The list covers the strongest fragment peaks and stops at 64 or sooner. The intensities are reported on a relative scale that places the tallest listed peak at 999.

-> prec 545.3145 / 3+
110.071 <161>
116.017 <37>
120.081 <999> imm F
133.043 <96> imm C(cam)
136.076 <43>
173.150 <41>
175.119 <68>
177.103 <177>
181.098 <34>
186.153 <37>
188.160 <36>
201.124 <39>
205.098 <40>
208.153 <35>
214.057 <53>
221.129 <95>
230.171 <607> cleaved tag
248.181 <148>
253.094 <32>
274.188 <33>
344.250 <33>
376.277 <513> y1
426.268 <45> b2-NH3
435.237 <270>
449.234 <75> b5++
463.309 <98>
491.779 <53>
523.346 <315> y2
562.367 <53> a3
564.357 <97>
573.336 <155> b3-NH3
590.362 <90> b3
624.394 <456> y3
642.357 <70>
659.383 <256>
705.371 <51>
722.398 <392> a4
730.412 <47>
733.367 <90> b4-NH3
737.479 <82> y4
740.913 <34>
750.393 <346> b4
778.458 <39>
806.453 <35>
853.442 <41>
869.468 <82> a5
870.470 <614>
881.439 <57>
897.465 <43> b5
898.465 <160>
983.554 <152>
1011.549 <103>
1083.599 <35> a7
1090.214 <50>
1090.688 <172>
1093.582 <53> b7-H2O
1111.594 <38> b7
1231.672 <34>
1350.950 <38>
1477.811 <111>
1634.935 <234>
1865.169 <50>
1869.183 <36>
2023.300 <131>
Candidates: {"(+229.16)-RGFC(+57.02)FITFK(+229.16)": "secure, 99%"}
Bond coverage: 6 of 8
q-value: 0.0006
Measured neutral mass: 1632.922 Da
Order not shown by the fragments: R1-F3

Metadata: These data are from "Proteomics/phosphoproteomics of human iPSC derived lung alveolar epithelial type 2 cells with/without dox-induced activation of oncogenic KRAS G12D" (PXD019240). The specimen is from Homo sapiens. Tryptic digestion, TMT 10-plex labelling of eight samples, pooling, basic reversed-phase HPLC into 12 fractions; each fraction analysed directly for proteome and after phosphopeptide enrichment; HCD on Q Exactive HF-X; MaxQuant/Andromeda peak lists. Conditions of this sample: strain: iPSC line with NKX2-1 GFP and SFTPC tdTomato reporters; material: iPSC-derived alveolar epithelial type 2 cells; genotype: doxycycline-inducible KRAS G12D in AAVS1; extract: whole proteome; tmt mix: doxycycline vs vehicle. Digestion enzyme: trypsin. Data acquired on Q Exactive HF-X. Fragment peaks have been charge-reduced to 1+ wherever their charge could be determined.